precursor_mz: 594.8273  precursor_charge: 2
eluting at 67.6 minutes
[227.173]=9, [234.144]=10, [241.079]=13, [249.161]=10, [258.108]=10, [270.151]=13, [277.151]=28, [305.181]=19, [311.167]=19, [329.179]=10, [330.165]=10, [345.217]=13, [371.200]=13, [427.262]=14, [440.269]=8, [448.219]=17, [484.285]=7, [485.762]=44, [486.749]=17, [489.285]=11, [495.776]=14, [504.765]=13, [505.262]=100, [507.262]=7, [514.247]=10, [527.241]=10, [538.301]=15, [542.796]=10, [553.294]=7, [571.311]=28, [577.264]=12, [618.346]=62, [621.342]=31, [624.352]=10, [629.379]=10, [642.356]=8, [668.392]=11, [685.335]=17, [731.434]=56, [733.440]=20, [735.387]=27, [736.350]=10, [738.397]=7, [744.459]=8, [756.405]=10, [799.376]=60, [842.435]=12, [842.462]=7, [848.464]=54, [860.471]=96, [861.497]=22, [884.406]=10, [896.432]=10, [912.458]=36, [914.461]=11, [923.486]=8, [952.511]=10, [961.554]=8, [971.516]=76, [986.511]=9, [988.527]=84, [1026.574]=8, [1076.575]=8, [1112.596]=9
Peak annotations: 234.144 y2, 305.181 y3, 505.262 y5, 618.346 y6, 731.434 y7, 860.471 y8, 988.527 y9, 329.179 b3, 571.311 b5, 842.462 y8-H2O, 971.516 y9-NH3, 485.762 y9-H2O 2+, 542.796 y10-NH3 2+, 311.167 b3-H2O, 553.294 b5-H2O, 738.397 b7-NH3, 258.108 QE internal
Peptide: SLQELIAEASK, 99%
Modifications: none | Precursor error: +0.2 ppm | Cleavages seen: 7 of 10 | Protein match: DUF6298 domain-containing protein (Fjoh_4090, A5FCG5) | Organism: Flavobacterium johnsoniae | Neutral mass: 1187.640 Da
Probable co-eluting peptide: YLLNM(ox)SYLR [z=2] - 538.301 y4, 685.335 y5, 799.376 y6, 912.458 y7

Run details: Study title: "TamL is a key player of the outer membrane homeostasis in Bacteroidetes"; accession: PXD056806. The sample originates from Flavobacterium johnsoniae. Experimental condition: medium: CYE medium. The peptides come from proteins digested with trypsin. Source instrument: timsTOF Pro.